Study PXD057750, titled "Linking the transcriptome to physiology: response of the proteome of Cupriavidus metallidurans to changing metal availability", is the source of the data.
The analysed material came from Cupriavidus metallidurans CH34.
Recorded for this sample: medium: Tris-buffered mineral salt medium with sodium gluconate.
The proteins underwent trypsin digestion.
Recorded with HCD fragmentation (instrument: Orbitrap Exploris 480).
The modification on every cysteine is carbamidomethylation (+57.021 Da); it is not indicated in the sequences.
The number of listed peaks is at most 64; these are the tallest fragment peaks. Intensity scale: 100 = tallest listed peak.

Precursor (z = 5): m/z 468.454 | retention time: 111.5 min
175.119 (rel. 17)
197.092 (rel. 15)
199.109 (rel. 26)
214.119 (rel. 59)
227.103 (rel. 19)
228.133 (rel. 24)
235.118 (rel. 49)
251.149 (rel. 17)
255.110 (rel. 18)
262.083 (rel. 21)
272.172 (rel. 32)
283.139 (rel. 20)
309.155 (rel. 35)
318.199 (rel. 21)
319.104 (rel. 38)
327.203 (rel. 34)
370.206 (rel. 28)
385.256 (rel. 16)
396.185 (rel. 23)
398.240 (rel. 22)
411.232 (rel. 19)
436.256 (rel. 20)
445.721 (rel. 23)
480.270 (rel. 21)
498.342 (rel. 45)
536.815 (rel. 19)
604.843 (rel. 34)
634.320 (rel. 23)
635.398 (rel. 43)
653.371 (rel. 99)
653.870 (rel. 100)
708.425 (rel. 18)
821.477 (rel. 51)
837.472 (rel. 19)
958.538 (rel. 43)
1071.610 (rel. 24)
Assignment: VNLAAFGNM[+15.9949]VPHLHWHIIPR
Conf.: confident
Chemical formula: C109H164N32O24S
Matched intensity: 74%
Bonds covered: 13 of 19
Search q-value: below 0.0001
Protein match: Histidine triad (HIT) protein (Rmet_0368, Q1LRH2)
Location: 80-99
Species: Cupriavidus metallidurans
Stretches of unproven order: V1-N2, A5-V10
Fragment ions: 175.12 = y1 | 272.17 = y2 | 385.26 = y3 | 498.34 = y4 | 635.40 = y5 | 318.20 = y5^2 | 821.48 = y6 | 958.54 = y7 | 1071.61 = y8 | 604.84 = y9^2 | 653.37 = y10^2 | 214.12 = b2 | 327.20 = b3 | 398.24 = b4 | 634.32 = b12^2 | 197.09 = b2-NH3 | 228.13 = internal-NL | 235.12 = internal-PH | 251.15 = internal-HL | 319.10 = internal-GNM[+15.9949] | 370.21 = internal-NLAA | 653.87 = y10^2 iso1